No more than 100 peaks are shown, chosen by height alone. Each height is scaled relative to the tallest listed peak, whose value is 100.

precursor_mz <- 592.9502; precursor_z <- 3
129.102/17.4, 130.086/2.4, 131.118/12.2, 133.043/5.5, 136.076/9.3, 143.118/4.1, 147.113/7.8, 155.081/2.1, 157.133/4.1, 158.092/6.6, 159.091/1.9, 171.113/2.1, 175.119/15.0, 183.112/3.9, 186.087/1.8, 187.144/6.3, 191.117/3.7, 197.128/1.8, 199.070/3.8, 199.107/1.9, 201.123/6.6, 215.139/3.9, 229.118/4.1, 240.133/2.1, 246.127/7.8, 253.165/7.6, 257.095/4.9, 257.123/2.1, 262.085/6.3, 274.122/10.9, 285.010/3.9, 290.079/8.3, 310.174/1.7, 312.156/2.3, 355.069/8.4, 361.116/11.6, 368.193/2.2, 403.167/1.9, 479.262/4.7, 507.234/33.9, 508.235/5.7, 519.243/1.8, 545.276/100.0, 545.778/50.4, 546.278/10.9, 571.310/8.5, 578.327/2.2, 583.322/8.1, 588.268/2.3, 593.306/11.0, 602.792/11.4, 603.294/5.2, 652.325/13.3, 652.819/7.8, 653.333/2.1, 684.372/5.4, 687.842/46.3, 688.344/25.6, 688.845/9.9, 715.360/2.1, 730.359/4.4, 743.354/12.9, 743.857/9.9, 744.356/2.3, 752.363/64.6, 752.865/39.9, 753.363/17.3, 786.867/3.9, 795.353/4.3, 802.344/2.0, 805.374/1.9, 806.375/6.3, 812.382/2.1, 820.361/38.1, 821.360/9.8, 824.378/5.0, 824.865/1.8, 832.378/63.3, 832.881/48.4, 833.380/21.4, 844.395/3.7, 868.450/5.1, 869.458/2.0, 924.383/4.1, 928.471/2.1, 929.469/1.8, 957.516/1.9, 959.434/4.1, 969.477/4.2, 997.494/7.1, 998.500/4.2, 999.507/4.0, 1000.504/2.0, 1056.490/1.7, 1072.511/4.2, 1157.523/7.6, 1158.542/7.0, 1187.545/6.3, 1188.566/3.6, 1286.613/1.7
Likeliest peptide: IC(cam)EAVDLRPTDC(cam)ATR
Match probability: 99%
PTMs: carbamidomethylation on C2 and carbamidomethylation on C12 | Theoretical neutral mass: 1775.8295 Da | Precursor error: -0.4 ppm | Explained intensity: 74% | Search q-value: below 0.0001 | Precursor neutral mass: 1775.829 Da
Assignments: 133.043: C(cam) immonium | 143.118: internal AV-CO | 158.092: y1-NH3 | 171.113: internal AV | 175.119: y1 | 199.107: internal PT | 201.123: internal DL-CO | 229.118: internal DL | 246.127: a2 | 262.085: internal C(cam)E-CO | 274.122: b2 | 290.079: internal C(cam)E | 361.116: internal C(cam)EA | 403.167: b3 | 507.234: y4 | 508.235: y4 M+1 | 545.276: y9^2 | 545.778: y9^2 M+1 | 546.278: y9^2 M+2 | 602.792: y10^2 | 603.294: y10^2 M+1 | 652.325: y11^2 | 687.842: y12^2 | 688.344: y12^2 M+1 | 688.845: y12^2 M+2 | 743.354: y13-H2O^2 | 743.857: y13-H2O^2 M+1 | 744.356: y13-H2O^2 M+2 | 752.363: y13^2 | 752.865: y13^2 M+1 | 753.363: y13^2 M+2 | 802.344: y7-H2O | 820.361: y7 | 821.360: y7 M+1 | 832.378: y14^2 | 832.881: y14^2 M+1 | 833.380: y14^2 M+2 | 959.434: y8-NH3 | 1072.511: y9-NH3 | 1187.545: y10-NH3 | 1286.613: y11-NH3

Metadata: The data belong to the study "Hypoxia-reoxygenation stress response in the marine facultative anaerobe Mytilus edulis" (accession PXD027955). The sample was prepared from Mytilus edulis. The sample: material: digestive gland mitochondria; extract: phosphoprotein enrichment; treatment: hypoxia-reoxygenation (10 min anoxia, 15 min reoxygenation). Protease for the digest: trypsin. For these measurements the instrument was Q Exactive.